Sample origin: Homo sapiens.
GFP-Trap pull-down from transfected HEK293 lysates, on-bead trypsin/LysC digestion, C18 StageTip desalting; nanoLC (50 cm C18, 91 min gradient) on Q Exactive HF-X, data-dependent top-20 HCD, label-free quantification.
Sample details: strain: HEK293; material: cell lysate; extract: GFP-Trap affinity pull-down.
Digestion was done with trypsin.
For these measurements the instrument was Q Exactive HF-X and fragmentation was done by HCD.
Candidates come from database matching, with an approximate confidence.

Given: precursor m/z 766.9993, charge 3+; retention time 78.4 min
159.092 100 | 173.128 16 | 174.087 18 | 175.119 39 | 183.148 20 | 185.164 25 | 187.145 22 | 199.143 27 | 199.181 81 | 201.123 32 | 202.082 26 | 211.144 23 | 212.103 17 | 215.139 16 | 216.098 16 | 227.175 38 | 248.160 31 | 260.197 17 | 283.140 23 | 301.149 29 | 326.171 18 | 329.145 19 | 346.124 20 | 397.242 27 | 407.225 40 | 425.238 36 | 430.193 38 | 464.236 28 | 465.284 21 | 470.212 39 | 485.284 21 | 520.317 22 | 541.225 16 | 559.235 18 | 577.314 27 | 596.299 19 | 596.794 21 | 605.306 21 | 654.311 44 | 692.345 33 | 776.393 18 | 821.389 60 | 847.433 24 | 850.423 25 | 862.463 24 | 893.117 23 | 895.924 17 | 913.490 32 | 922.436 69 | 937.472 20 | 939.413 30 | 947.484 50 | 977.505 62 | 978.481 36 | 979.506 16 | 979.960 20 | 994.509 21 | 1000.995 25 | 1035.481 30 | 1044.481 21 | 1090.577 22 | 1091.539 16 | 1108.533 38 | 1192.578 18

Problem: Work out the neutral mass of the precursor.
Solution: That works out to 2297.976 Da: (m/z − 1.00728) × 3.

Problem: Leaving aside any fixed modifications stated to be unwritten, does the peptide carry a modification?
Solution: No modification to report.

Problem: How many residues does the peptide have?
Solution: A total of 19 residues.

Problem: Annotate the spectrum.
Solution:
248.160 → y2
464.236 → y4
577.314 → y5
692.345 → y6
821.389 → y7
922.436 → y8
202.082 → b2
301.149 → b3
430.193 → b4
559.235 → b5
283.140 → b3-H2O
541.225 → b5-H2O
174.087 → a2
346.124 → internal TED
159.092 → imm W

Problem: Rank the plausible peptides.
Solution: NSVEEWTTEDWTEDLSETK
Estimated probability: 99%
Runners-up: none in contention

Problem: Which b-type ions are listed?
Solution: b2, b3, b4 and b5.

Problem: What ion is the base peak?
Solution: The peak at m/z 159.092 belongs to imm W, i.e. the immonium ion of tryptophan.

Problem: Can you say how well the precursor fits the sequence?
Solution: Expected m/z 767.0010; deviation -2.2 ppm.

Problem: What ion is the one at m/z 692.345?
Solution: Ion: y6. m/z: 692.345. Corresponds to the last 6 residues (DLSETK), charge 1+.